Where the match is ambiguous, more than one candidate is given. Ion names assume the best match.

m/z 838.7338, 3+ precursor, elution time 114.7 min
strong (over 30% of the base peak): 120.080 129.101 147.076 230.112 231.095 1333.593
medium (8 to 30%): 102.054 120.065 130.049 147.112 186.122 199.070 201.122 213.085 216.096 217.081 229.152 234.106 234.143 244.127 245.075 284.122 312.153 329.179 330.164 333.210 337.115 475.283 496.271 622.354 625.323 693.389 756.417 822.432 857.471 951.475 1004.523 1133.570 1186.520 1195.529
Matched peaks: 102.054 [Imm-E], 120.080 [Imm-F], 129.101 [y1-H2O], 147.112 [y1], 186.122 [b2], 234.143 [y2], 312.153 [internal EVT-H2O], 329.179 [internal AAVS], 330.164 [internal EVT], 333.210 [y3], 475.283 [y5], 622.354 [y6], 625.323 [b6-H2O], 693.389 [y7], 756.417 [b7], 822.432 [y8], 857.471 [b8], 951.475 [y9], 1004.523 [b9], 1133.570 [b10], 1195.529 [y11]
Match: KGQEVTLTFEGEDEEEAFAAVSK
Confidence: very high, 99%
Close rivals: nothing close
Modifications: none
Calculated monoisotopic mass: 2513.1809 Da
Precursor error: -0.5 ppm
Matched intensity: 49%
Precursor neutral mass: 2513.180 Da
Residues whose order the peaks leave open: K1-G2, Q3-L7, G11-E12, D13-E14

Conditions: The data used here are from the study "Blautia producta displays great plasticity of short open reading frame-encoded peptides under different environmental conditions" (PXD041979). The material is from Blautia producta ATCC 27340 = DSM 2950. Sample conditions: strain: DSM 2950; genome: CP039126; material: cells; time: exponential phase; medium: YCFA; extract: low-molecular-weight fraction, basic depletion (ACN/TEAB). The peptides result from digestion with trypsin. Acquired with HCD fragmentation.